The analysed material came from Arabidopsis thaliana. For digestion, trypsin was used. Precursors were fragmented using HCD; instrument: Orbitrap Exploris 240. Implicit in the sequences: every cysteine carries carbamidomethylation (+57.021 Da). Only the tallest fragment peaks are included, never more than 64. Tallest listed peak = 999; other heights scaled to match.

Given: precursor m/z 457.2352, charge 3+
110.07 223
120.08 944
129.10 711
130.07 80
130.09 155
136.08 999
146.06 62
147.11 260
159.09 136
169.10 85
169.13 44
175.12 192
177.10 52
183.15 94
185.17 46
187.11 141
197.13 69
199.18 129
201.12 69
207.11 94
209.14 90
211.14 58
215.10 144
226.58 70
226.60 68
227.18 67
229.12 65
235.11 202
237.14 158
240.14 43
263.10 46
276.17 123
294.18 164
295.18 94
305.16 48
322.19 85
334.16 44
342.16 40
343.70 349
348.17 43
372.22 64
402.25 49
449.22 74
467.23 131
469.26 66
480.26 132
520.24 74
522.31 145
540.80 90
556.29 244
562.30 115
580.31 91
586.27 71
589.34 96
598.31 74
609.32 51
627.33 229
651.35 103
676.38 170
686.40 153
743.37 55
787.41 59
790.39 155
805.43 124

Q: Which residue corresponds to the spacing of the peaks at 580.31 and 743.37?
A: Gap 163.06: tyrosine (Y), residue mass 163.06.

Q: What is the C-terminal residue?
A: R = arginine.

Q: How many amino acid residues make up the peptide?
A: Peptide length = 11 residues.

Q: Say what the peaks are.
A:
m/z 175.12: y1
m/z 322.19: y2
m/z 469.26: y3
m/z 556.29: y4
m/z 627.33: y5
m/z 790.39: y6
m/z 237.14: b2
m/z 467.23: b4
m/z 580.31: b5
m/z 743.37: b6
m/z 305.16: y2-17
m/z 609.32: y5-18
m/z 348.17: b3-18
m/z 449.22: b4-18
m/z 562.30: b5-18
m/z 209.14: a2
m/z 207.11: int(YA-28)
m/z 235.11: int(YA)
m/z 110.07: H immonium
m/z 120.08: F immonium
m/z 136.08: Y immonium

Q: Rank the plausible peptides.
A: HVETIYASFFR
Chance of being right: 99%

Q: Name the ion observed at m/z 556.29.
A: m/z 556.29 is y4: the last 4 residues (SFFR), charge 1+.

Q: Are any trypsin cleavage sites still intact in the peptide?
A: There are none.

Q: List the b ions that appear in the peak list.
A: b2, b4, b5 and b6.

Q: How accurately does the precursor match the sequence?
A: m/z (calc) = 457.2348; error = +0.8 ppm.